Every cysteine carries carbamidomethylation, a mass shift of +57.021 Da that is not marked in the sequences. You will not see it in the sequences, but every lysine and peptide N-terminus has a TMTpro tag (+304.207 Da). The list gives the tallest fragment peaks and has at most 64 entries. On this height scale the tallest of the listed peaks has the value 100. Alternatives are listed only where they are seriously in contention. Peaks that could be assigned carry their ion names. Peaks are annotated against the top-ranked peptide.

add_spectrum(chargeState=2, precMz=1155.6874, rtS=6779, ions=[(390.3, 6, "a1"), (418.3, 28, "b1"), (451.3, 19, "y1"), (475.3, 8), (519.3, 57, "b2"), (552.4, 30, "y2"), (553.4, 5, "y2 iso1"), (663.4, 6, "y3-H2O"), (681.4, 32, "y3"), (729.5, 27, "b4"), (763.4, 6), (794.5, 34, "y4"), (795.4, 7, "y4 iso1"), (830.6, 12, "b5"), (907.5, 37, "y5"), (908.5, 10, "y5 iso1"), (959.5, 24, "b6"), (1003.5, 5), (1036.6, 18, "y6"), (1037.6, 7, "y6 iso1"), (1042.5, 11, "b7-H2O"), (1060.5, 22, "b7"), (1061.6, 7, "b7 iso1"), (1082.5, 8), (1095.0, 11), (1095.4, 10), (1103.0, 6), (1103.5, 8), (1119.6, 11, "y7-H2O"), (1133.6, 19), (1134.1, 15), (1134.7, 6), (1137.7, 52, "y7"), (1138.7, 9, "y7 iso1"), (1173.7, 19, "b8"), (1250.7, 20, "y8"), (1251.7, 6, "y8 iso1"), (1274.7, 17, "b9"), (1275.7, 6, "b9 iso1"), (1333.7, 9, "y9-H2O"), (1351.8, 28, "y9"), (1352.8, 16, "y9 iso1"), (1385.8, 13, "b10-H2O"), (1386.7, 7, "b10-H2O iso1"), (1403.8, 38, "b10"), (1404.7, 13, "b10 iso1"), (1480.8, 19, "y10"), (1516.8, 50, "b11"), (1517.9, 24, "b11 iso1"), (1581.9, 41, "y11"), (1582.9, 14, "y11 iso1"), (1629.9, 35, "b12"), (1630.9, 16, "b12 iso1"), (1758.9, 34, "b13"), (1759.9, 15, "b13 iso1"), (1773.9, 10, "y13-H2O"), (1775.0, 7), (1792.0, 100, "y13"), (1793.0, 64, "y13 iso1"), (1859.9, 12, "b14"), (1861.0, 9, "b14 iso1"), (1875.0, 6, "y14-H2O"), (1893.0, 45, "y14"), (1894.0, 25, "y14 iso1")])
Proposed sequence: LTPITETLTELLETK (99%)
Molecular formula: C92[13C]14H182N18[15N]4O33
Error: +0.5 ppm
Matched intensity: 92%
Backbone bonds with an ion: 13 of 14
Protein match: Putative ATP-dependent helicase (KY5_0529, A0A291Q215)
Protein positions: 213-227
Protein's organism: Streptomyces formicae
Residues the ladder does not order: P3-I4

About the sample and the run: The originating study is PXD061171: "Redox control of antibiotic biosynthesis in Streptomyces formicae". Source species: Streptomyces formicae. Peptides were generated by digestion with trypsin. The instrument in this experiment was Orbitrap Eclipse; ions were fragmented by CID. Low-resolution MS/MS; allow 0.5 m/z on fragment masses.